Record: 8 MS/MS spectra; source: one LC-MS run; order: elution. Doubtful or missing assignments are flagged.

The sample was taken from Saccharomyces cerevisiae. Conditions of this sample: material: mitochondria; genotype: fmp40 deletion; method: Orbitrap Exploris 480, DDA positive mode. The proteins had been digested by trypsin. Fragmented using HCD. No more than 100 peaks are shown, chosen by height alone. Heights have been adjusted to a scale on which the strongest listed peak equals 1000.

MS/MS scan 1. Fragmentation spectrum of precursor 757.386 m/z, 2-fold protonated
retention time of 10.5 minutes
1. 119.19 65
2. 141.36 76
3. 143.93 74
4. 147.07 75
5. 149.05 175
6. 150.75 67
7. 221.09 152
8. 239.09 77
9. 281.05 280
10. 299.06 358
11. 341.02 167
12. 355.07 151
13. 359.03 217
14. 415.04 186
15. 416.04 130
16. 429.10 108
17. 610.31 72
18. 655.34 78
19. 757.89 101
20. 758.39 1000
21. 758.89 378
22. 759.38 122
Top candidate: unassigned

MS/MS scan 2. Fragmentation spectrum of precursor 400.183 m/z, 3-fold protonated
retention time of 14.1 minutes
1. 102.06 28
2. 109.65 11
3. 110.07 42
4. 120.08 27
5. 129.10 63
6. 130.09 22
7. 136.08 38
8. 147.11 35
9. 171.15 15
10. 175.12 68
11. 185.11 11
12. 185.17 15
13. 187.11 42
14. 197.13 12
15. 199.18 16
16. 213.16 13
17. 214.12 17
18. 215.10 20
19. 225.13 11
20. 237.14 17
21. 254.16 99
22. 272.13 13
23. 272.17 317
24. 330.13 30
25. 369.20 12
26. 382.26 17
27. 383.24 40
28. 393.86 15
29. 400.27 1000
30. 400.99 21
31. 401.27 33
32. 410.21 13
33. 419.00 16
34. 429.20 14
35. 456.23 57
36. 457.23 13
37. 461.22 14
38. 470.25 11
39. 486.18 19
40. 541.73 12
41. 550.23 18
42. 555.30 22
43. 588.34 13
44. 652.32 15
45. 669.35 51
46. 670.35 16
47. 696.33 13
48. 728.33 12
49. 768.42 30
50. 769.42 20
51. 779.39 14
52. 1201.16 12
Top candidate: no confident match

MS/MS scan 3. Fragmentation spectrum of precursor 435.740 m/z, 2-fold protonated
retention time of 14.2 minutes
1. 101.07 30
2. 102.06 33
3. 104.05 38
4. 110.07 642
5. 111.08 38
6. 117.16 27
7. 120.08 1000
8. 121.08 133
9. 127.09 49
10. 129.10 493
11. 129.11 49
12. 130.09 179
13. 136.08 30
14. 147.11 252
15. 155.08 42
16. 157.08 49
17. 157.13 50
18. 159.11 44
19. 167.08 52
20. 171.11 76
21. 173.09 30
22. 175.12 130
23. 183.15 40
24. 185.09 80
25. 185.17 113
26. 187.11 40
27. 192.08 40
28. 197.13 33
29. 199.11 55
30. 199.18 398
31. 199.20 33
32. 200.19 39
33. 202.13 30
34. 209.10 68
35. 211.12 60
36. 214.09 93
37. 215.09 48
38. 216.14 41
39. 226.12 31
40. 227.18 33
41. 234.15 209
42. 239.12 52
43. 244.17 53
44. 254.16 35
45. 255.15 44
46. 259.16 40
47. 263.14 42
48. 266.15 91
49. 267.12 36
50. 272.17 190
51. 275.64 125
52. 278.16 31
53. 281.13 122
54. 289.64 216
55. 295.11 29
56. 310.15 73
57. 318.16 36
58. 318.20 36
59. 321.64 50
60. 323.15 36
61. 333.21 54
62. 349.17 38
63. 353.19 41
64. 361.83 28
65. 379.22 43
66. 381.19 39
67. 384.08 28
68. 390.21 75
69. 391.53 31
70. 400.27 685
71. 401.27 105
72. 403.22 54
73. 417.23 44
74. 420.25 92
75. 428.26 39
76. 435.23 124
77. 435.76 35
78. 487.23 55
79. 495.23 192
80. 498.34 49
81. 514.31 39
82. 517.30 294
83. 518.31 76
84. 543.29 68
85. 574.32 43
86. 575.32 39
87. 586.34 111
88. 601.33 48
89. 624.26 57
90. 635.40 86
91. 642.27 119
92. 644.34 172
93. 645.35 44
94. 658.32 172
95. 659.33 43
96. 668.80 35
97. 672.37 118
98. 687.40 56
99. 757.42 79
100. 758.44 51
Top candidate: no reliable match

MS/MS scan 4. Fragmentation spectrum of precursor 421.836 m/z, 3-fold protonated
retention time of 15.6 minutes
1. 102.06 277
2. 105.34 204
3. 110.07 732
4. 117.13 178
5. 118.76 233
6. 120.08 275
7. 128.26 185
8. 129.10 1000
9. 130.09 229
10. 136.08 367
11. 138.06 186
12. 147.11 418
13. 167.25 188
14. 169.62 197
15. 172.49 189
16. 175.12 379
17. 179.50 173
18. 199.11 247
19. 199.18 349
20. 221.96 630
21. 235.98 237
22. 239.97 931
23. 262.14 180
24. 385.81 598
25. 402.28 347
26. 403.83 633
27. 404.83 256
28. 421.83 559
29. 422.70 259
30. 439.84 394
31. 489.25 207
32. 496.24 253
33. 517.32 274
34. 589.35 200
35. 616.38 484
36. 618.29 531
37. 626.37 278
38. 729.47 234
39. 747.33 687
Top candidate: no peptide assigned

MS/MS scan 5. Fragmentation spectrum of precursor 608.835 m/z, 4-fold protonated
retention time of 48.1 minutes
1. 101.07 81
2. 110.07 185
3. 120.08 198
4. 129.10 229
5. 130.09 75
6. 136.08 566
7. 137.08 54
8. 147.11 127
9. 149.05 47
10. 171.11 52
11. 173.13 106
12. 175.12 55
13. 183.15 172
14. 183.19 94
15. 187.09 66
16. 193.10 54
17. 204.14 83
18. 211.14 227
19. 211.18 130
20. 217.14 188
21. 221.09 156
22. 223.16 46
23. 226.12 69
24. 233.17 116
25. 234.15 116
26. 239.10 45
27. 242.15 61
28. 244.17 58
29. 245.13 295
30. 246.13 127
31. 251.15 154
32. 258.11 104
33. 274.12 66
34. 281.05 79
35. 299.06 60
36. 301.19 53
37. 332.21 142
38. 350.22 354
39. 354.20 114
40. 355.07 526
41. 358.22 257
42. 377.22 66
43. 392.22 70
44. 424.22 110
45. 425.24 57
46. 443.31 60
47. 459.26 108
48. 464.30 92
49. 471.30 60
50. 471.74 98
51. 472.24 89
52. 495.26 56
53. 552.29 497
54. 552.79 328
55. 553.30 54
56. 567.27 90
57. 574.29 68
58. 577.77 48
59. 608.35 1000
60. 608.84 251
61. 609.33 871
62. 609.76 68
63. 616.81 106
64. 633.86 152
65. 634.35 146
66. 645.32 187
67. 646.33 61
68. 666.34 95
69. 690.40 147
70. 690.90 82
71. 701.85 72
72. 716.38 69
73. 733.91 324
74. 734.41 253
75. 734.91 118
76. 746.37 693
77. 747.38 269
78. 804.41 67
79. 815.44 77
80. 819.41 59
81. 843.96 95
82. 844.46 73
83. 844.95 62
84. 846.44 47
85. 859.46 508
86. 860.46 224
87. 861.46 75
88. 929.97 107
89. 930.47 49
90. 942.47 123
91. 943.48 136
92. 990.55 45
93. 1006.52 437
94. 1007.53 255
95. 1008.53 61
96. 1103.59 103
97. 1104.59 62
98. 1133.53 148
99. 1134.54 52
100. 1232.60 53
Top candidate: unassigned

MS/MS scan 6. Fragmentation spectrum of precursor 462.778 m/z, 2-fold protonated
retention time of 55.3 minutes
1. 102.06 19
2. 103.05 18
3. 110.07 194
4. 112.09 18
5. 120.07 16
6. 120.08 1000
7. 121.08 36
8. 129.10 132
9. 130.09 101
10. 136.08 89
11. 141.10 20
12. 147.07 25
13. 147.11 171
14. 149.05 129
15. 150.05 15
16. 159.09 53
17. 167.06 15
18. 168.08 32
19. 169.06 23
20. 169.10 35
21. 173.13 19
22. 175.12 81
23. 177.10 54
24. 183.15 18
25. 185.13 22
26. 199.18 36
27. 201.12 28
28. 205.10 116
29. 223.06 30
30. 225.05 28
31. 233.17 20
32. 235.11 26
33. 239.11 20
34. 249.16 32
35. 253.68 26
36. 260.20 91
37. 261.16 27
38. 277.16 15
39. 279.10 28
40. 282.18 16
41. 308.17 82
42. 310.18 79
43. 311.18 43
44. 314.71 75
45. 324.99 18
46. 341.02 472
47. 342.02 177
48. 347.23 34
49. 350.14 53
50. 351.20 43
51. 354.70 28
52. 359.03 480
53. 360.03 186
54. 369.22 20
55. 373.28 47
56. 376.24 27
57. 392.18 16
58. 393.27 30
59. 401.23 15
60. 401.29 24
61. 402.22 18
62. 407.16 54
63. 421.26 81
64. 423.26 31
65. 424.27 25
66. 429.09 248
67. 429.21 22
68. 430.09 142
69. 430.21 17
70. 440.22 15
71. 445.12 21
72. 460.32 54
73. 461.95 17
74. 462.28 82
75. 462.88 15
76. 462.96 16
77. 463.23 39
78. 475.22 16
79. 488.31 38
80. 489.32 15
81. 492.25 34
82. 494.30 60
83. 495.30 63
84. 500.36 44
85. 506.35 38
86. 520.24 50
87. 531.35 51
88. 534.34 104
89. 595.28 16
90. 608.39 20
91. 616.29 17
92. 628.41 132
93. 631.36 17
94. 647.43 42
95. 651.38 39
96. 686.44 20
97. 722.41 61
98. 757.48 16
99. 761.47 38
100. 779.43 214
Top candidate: no peptide assigned

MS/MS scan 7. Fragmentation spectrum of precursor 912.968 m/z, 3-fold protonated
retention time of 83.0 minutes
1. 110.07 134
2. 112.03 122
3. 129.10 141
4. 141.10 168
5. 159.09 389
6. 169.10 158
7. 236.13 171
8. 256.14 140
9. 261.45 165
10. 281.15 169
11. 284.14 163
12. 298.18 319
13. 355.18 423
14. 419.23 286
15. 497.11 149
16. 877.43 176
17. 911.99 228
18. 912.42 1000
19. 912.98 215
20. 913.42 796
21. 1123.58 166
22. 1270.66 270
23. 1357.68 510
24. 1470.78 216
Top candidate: no confident match

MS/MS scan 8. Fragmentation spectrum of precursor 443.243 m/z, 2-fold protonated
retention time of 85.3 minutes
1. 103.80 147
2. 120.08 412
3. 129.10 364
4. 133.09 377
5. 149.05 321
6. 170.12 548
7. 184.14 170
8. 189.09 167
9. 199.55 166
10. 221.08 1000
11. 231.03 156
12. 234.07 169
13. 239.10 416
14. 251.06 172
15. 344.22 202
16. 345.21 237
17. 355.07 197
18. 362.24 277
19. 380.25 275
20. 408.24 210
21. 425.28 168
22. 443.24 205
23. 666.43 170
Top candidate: unknown